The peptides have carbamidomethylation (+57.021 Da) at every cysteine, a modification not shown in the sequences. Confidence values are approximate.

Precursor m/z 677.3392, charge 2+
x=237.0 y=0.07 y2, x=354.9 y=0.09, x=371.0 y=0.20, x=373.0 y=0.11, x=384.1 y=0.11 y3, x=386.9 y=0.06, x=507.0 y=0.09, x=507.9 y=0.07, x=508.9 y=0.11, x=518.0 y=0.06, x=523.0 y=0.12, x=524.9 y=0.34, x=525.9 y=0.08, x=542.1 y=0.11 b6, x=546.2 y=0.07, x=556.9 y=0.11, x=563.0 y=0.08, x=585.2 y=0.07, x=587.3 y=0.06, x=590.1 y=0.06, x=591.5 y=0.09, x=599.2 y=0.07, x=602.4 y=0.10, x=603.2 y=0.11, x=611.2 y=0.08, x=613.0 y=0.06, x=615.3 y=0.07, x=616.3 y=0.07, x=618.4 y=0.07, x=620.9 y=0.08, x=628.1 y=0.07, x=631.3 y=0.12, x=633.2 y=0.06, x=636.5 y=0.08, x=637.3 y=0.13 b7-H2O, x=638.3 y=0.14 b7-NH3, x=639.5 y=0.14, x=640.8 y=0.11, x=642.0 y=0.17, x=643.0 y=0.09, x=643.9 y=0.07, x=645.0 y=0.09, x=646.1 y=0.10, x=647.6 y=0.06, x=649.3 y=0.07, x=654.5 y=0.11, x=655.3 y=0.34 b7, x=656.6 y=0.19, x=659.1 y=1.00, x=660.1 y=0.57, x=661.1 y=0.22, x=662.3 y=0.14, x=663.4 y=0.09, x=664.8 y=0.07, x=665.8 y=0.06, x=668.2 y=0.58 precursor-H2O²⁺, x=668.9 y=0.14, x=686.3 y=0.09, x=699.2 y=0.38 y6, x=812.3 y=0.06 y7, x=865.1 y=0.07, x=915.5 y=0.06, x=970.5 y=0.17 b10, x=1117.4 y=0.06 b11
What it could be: {"IAATNAISDIFAM(+15.99)": 0.40}

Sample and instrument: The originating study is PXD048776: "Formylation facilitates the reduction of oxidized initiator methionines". Sampled organism(s): Escherichia coli. Sample details: method: C18 nanoLC, Orbitrap Fusion Lumos, positive mode, DDA CID. For digestion, trypsin was used. Fragmentation was done with CID. Fragment tolerance: 0.5 m/z.